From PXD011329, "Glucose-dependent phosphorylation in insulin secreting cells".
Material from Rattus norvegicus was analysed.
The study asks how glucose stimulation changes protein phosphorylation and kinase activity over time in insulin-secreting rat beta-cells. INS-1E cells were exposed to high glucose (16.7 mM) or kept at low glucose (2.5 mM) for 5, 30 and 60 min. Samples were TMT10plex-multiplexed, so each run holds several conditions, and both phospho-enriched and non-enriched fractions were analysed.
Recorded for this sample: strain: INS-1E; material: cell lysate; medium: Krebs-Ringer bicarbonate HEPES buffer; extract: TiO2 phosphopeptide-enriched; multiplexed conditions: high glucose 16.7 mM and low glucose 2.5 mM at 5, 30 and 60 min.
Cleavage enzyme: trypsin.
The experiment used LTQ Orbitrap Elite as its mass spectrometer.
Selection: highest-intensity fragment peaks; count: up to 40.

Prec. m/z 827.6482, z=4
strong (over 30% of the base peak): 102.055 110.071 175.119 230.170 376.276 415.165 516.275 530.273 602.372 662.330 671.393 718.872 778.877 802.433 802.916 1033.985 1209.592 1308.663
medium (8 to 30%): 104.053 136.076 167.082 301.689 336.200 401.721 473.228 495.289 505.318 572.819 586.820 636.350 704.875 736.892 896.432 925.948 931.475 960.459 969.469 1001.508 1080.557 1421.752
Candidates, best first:
  [TMT6plex]-TEPGTATNHQGLPAMDSEVLEMS[Phospho]PEK[TMT6plex] (confident, 99%)
Molecular formula: C131[13C]8H226N33[15N]2O51PS2
Calculated mass: 3306.5555 Da
Error: +2.5 ppm
Share of listed intensity explained: 61%
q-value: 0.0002
Observed mass: 3306.564 Da
Interpreted peaks: imm. E (102.055) | imm. M (104.053) | imm. H (110.071) | whole tag (230.170) | y3^2 (301.689) | y4-H3PO4^2 (336.200) | y1 (376.276) | y5-H3PO4^2 (401.721) | internal PAMD (415.165) | y2 (505.318) | y3 (602.372) | b11^2 (662.330) | y4-H3PO4 (671.393) | b12^2 (718.872) | y5-H3PO4 (802.433) | b14^2 (802.916) | b16^2 (925.948) | y6-H3PO4 (931.475) | b17-H2O^2 (960.459) | b17^2 (969.469) | b8 (1001.508) | b18^2 (1033.985)